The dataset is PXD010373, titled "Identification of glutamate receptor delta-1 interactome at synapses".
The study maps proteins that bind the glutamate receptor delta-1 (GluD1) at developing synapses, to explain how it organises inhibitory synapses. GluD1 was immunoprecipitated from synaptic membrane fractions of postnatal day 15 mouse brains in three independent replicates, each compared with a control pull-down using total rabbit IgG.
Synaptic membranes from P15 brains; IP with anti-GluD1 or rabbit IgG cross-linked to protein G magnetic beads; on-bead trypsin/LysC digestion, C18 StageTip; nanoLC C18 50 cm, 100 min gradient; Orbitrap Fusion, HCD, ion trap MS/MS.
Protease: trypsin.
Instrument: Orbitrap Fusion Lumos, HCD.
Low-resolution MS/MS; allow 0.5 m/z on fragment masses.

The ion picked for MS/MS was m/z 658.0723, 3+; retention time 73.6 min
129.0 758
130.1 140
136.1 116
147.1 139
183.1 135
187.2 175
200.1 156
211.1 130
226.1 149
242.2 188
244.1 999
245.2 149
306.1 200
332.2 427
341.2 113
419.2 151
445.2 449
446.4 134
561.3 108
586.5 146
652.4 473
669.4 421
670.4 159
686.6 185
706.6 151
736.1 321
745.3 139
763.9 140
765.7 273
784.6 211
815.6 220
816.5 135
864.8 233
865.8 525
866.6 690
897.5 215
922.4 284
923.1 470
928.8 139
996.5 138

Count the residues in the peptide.
Peptide length = 17 residues.

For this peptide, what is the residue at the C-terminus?
K, that is, lysine.

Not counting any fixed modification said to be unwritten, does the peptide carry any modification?
No reportable modification.

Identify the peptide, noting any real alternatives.
KLFLVQLQEKALFAVPK
Probability: 99%

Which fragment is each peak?
- 147.1: y1
- 244.1: y2
- 561.3: y5
- 745.3: y7
- 686.6: y12^2+
- 736.1: y13^2+
- 922.4: y16^2+
- 242.2: b2
- 706.6: b12^2+
- 815.6: b14^2+
- 129.0: y1-H2O
- 226.1: y2-H2O
- 652.4: parent-H2O^3+